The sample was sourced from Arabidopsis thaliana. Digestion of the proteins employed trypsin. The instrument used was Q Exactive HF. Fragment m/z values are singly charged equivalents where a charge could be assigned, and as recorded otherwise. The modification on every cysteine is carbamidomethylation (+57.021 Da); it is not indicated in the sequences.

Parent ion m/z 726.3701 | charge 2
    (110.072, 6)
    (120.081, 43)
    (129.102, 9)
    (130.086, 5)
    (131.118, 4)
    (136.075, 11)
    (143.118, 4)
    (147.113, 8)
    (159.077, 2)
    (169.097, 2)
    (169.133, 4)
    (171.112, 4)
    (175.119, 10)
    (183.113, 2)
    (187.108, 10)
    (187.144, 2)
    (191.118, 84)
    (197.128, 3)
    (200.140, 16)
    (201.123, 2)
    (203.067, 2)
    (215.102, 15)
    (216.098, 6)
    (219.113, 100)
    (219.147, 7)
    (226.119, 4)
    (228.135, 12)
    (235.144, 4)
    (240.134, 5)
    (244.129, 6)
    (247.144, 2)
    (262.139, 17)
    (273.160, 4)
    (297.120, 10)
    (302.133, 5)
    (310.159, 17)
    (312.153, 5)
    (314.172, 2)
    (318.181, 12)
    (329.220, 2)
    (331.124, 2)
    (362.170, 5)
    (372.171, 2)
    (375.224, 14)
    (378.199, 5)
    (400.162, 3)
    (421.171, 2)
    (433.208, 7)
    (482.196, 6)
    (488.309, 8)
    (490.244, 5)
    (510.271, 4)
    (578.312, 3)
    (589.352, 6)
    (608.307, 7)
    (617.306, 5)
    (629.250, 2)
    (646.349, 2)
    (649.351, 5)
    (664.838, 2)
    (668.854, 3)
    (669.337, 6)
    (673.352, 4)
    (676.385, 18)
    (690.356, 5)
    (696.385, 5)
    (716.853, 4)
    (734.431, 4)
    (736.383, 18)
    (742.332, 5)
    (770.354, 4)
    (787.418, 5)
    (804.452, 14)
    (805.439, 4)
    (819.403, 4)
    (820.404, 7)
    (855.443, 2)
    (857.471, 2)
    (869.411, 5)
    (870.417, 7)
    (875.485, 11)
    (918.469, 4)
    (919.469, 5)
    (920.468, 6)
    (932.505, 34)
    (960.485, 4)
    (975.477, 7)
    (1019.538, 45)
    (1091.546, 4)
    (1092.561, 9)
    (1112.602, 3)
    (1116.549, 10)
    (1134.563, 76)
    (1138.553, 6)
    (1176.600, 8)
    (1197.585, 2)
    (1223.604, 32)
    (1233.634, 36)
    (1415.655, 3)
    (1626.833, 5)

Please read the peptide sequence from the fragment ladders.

Precursor neutral mass is 1450.726 Da (m/z 726.3701, charge state 2+).

In the y series, reading runs from the C-terminus and begins at water plus a proton (19.018):
y1 147.113: +128.095 = K
y2 262.139: +115.026 = maybe D
y3 375.224: +113.085 = L/I
y4 488.309: +113.085 = L/I
y5 589.352: +101.043 = T
y6 676.385: +87.033 = S
y7 804.452: +128.067 = Q
y8 875.485: +71.033 = A
y9 932.505: +57.020 = G
y10 1019.538: +87.033 = S
y11 1134.563: +115.025 = D
y12 1233.634: +99.071 = V
What remains between the final y ion and the whole peptide (MH+)? 218.10 = possibly A + F

Take a proton (1.007) as the start and read the b series from the N-terminus:
b2 219.113: +218.106 = possibly A + F
b3 318.181: +99.068 = V
b4 433.208: +115.027 = D

The steps fix <218.106>VDSGAQSTLL<115.026>K, where a mass stands for residues that they leave open. I and L are not distinguished.

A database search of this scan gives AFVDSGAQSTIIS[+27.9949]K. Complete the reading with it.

The gap of 218.106 is AF, calculated 218.106.
The gap of 115.026 is S[+27.9949], calculated 115.027.
Calculated mass 1450.730 Da; observed 1450.726 Da.

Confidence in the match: 90%
Fragment annotation: 120.08 F immonium | 129.10 y1-H2O | 130.09 y1-NH3 | 147.11 y1 | 187.11 internal-VD-CO | 191.12 a2 | 203.07 internal-DS | 215.10 internal-VD | 216.10 internal-QS | 219.11 b2 | 244.13 y2-H2O | 247.14 internal-FV | 262.14 y2 | 302.13 internal-VDS | 318.18 b3 | 331.12 internal-DSGA | 362.17 internal-FVD | 375.22 y3 | 433.21 b4 | 488.31 y4 | 510.27 y10++ | 589.35 y5 | 676.39 y6 | 787.42 y7-NH3 | 804.45 y7 | 857.47 y8-H2O | 875.49 y8 | 932.51 y9 | 1019.54 y10 | 1116.55 y11-H2O | 1134.56 y11 | 1233.63 y12